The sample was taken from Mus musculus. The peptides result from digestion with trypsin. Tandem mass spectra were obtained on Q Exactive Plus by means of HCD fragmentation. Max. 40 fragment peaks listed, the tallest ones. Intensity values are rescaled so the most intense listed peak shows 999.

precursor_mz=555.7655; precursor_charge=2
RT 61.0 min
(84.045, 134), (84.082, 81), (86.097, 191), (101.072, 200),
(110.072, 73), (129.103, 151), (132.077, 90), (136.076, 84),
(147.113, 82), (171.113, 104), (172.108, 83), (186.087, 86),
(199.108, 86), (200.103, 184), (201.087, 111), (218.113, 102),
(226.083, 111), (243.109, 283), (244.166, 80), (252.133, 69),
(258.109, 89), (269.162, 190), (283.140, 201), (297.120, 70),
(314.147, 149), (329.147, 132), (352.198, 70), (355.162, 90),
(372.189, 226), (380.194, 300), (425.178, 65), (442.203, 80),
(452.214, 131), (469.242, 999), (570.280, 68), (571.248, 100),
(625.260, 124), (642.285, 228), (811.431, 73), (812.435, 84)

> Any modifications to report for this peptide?
No modification to report.

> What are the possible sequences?
NQAQEAPPGQA, high

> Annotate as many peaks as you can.
218.11	y2 +QA
372.19	y4 +PG
469.24	y5 +P
243.11	b2 +NQ
314.15	b3 +A
442.20	b4 +Q
571.25	b5 +E
642.29	b6 +A
200.10	y2-H2O
201.09	y2-NH3
258.11	y3-NH3
355.16	y4-NH3
452.21	y5-NH3
226.08	b2-NH3
297.12	b3-NH3
425.18	b4-NH3
625.26	b6-NH3
186.09	internal-GQ
252.13	internal-PPG
283.14	internal-PGQ
329.15	internal-AQE
380.19	internal-PPGQ
84.05	Imm-E-H2O
101.07	Imm-Q

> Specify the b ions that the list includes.
b2, b3, b4, b5 and b6.